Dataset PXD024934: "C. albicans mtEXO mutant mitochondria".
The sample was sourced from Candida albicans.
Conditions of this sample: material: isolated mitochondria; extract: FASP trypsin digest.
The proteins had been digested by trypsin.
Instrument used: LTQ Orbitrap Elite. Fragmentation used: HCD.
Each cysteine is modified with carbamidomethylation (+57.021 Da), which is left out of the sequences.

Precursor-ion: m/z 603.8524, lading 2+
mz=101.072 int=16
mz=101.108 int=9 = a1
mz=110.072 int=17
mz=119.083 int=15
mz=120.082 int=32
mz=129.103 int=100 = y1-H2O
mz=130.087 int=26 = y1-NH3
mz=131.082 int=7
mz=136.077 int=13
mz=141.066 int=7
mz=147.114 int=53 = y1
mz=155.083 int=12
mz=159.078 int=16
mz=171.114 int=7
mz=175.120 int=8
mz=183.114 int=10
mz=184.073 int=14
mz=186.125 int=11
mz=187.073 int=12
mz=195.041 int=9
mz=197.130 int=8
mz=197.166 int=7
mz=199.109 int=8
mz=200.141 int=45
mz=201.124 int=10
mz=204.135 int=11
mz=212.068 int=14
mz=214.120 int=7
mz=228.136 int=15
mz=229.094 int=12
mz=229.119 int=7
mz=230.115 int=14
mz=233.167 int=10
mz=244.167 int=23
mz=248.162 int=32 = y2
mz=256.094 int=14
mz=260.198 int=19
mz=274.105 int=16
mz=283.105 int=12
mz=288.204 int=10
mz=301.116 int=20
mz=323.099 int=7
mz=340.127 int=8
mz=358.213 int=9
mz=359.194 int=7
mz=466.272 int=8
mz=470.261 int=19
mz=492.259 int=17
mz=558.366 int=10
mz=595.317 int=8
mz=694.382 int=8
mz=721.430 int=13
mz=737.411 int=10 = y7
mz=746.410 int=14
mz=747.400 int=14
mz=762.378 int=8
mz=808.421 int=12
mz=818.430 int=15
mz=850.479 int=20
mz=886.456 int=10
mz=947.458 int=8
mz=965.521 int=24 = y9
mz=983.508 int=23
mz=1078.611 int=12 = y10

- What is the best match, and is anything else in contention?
  KLDLTTSSLTK - 99%

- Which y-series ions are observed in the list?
  y1, y2, y7, y9 and y10.

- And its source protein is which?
  dynamin GTPase (MGM1, Q5AFB7), residues 602 to 612.

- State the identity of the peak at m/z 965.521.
  The m/z 965.521 peak is y9, meaning the last 9 residues (DLTTSSLTK), charge 1+.